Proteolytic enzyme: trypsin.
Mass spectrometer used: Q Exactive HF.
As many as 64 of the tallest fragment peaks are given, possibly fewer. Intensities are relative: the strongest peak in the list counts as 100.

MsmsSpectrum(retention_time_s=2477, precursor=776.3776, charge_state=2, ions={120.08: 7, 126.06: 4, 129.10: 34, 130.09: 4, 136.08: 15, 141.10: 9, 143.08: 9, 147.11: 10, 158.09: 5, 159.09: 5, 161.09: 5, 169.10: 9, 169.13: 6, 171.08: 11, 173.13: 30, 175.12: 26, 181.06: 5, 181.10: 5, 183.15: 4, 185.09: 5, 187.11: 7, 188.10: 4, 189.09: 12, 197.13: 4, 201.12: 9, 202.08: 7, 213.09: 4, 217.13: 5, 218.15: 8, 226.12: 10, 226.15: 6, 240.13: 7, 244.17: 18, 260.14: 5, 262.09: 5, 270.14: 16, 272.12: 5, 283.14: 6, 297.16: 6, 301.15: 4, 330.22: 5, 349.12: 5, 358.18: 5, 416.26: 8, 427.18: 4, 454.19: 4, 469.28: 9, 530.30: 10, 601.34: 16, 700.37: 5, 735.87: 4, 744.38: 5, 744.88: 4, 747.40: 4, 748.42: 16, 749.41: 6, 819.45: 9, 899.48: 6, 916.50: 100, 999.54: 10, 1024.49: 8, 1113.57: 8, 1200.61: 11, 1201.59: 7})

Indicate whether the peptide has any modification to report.
Yes; oxidation on M6.

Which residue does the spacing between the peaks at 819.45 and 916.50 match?
That is a gap of 97.05, so it matches proline (P) (residue mass 97.05).

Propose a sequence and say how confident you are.
STVSNM[+15.9949]PAFANQLR [90%]

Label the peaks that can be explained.
120.08: immonium F, 158.09: y1-NH3, 161.09: a2, 171.08: b2-H2O, 175.12: y1, 189.09: b2, 270.14: b3-H2O, 283.14: VSN-H2O internal, 301.15: VSN internal, 349.12: SNM[+15.9949] internal, 416.26: y3, 530.30: y4, 601.34: y5, 744.38: precursor-CH4SO²⁺, 748.42: y6, 819.45: y7, 899.48: y8-NH3, 916.50: y8, 999.54: y9-CH4SO, 1113.57: y10-CH4SO, 1200.61: y11-CH4SO

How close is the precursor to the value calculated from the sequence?
Theoretical m/z 776.3828; mass error -6.7 ppm.